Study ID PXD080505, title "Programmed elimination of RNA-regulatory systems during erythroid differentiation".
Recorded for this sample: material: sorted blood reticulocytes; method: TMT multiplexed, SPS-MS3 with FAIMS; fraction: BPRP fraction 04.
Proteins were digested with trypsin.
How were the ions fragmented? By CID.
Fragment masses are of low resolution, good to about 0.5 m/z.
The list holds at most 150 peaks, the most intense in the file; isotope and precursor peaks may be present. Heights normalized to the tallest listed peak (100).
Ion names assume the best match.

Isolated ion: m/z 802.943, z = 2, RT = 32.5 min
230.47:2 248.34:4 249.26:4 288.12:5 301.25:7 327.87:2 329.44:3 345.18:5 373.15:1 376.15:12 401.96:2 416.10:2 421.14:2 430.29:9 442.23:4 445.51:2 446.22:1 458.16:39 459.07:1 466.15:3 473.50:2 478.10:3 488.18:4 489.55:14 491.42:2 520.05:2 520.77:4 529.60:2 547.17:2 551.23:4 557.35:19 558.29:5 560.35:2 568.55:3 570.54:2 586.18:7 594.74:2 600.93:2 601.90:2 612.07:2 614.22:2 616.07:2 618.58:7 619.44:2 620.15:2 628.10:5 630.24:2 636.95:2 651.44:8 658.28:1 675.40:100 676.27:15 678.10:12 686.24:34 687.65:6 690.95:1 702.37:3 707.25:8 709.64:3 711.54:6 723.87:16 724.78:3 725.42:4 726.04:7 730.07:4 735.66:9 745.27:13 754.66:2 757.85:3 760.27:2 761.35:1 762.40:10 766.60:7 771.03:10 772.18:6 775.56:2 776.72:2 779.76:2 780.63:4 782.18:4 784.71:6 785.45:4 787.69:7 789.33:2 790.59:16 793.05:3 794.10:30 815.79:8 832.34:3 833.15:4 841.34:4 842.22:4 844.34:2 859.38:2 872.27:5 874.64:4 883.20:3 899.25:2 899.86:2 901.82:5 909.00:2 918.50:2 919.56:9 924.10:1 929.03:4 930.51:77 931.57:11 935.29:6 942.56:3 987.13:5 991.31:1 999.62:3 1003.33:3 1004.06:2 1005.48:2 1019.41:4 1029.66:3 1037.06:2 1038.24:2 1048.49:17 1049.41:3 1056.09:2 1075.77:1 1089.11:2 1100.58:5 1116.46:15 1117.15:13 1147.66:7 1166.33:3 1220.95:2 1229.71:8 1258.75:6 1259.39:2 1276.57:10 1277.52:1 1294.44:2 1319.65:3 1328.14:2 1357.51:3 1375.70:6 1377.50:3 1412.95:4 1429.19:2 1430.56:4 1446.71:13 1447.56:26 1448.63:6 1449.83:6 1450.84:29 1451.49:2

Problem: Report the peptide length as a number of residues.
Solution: The peptide is 10 residues long.

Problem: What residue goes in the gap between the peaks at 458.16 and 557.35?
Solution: Here the gap is 99.19, a match for valine (V) with its residue mass of 99.07.

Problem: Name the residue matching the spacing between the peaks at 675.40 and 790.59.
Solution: Peak-to-peak difference 115.19; matches aspartate (D), residue mass 115.03.

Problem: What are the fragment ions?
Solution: y1 = 376.15 | y2 = 489.55 | y4 = 675.40 | y5 = 790.59 | y6 = 919.56 | y7 = 1048.49 | y8 = 1147.66 | y9 = 1276.57 | b2 = 458.16 | b3 = 557.35 | b4 = 686.24 | b6 = 930.51 | b8 = 1116.46 | b9 = 1229.71 | a1 = 301.25 | a2 = 430.29 | precursor-H2O 2+ = 794.10 | b2 iso1 = 459.07 | b3 iso1 = 558.29 | y4 iso1 = 676.27 | b6 iso1 = 931.57 | y7 iso1 = 1049.41 | y9 iso1 = 1277.52

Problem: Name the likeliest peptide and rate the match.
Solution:
#1 [TMT6plex]-VEVEEDGELK[TMT6plex] 0.99

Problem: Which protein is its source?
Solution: DnaJ homolog subfamily B member 3 (Dnajb3, O35723, Mus musculus), residues 217 to 226.